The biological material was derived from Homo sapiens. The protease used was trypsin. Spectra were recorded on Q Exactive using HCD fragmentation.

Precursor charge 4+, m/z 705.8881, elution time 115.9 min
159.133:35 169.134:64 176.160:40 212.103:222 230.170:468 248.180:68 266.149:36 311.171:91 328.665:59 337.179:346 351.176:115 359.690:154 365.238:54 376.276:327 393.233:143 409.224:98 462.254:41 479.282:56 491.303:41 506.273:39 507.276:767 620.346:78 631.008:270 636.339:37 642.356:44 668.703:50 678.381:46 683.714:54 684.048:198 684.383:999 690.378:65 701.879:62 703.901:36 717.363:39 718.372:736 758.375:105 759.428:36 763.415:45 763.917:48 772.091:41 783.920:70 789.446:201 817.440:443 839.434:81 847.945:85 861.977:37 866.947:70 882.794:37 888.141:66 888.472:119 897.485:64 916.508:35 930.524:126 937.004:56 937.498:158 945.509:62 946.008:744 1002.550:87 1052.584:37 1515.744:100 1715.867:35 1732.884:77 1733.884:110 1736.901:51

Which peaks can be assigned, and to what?
376.28 y1 | 491.30 y2 | 620.35 y3 | 703.90 y8++ | 783.92 y9++ | 847.95 y10++ | 897.49 y11++ | 946.01 y12++ | 631.01 y12+++ | 1002.55 y13++ | 668.70 y13+++ | 772.09 y16+++ | 393.23 b1 | 507.28 b2 | 718.37 b4 | 817.44 b5 | 930.52 b6 | 717.36 y4-H2O | 839.43 y10-NH3++ | 888.47 y11-H2O++ | 937.00 y12-H2O++ | 937.50 y12-NH3++ | 365.24 a1 | 479.28 a2 | 690.38 a4 | 789.45 a5 | 212.10 internal NP | 311.17 internal PNV | 230.17 intact tag

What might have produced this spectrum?
[TMT6plex]-YNPNVLPVQC[Carbamidomethyl]TGK[TMT6plex]RDEDK[TMT6plex]
Assignment confidence: 0.99

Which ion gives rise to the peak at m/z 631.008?
What appears at m/z 631.008 is y12+++, namely the last 12 residues (PVQCTGKRDEDK), charge 3+.

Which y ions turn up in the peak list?
y1, y2, y3, y8, y9, y10, y11, y12, y13 and y16.

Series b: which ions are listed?
b1, b2, b4, b5 and b6.

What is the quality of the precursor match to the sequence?
Theory gives m/z 705.8875; the error is then +0.9 ppm.